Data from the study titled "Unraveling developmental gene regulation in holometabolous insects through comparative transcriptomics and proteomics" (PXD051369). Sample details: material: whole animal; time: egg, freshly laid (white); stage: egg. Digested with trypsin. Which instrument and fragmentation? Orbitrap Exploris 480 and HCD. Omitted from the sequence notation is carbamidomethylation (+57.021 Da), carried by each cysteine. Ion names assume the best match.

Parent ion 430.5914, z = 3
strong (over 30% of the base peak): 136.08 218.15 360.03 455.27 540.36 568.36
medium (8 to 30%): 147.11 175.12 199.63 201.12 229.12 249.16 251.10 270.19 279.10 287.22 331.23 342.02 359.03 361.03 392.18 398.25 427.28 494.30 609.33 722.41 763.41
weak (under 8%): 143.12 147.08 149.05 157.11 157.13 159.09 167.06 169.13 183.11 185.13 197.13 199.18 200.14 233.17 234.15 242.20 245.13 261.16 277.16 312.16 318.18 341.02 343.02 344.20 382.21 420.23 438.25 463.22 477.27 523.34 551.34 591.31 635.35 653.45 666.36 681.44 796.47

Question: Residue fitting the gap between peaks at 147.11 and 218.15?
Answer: Spacing 71.04 -> alanine (A), residue mass 71.04.

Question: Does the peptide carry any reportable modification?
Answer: Negative.

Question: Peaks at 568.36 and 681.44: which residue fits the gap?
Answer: Here the gap is 113.08, a match for leucine or isoleucine (L/I) with its residue mass of 113.08.

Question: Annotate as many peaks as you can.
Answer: 147.11: y1; 218.15: y2; 331.23: y3; 494.30: y4; 609.33: y5; 722.41: y6; 270.19: b2; 398.25: b3; 199.63: b3^2+; 455.27: b4; 568.36: b5; 681.44: b6; 796.47: b7; 200.14: y2-H2O; 201.12: y2-NH3; 477.27: y4-NH3; 591.31: y5-H2O; 438.25: b4-NH3; 242.20: a2; 427.28: a4; 540.36: a5; 653.45: a6; 157.13: int IA-CO; 185.13: int IA; 229.12: int LD; 249.16: int YI-CO; 251.10: int DY-CO; 277.16: int YI; 279.10: int DY; 392.18: int LDY; 463.22: int DYIA; 136.08: immonium Y

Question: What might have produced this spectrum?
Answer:
  RLQGLLDYIAK: almost certain

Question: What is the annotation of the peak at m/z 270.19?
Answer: The signal at m/z 270.19 corresponds to b2, namely the first 2 residues (RL), charge 1+.